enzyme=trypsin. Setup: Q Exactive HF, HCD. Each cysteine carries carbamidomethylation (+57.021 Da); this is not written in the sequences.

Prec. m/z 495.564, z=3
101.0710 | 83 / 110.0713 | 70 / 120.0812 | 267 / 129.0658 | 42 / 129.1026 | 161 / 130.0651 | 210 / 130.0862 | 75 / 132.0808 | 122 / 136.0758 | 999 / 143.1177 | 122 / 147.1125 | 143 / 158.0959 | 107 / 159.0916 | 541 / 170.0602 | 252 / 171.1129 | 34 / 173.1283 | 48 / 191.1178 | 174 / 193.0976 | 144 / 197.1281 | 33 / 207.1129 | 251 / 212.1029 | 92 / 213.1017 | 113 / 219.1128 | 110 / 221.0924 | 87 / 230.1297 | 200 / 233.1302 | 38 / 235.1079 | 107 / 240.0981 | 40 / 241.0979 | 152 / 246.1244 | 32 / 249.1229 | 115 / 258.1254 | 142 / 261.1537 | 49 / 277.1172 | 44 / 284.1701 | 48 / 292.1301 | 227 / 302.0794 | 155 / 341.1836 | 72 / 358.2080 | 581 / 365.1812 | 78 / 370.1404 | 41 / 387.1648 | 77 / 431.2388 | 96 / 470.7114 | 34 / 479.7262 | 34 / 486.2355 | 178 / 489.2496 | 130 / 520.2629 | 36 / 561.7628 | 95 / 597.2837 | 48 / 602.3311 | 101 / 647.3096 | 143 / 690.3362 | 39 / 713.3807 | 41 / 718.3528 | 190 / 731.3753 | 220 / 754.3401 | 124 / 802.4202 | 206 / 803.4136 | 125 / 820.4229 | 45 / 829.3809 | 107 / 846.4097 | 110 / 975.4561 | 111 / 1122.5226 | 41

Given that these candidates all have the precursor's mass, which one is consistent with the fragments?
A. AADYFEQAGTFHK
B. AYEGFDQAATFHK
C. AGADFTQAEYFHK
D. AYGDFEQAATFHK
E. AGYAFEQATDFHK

Candidate E: AGYAFEQATDFHK.

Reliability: secure
Assignments: 101.0710 a2, 110.0713 imm. H, 120.0812 imm. F, 129.0658 b2, 129.1026 y1-H2O, 130.0862 y1-NH3, 136.0758 imm. Y, 147.1125 y1, 284.1701 y2, 292.1301 b3, 431.2388 y3, 561.7628 y9²⁺, 597.2837 y10²⁺, 647.3096 y5, 718.3528 y6, 829.3809 y7-NH3, 846.4097 y7, 975.4561 y8, 1122.5226 y9
Probable co-eluting peptide: WAEIMPNK (2+), giving 258.1254 b2, 261.1537 y2, 358.2080 y3, 387.1648 b3, 489.2496 y4, 602.3311 y5, 731.3753 y6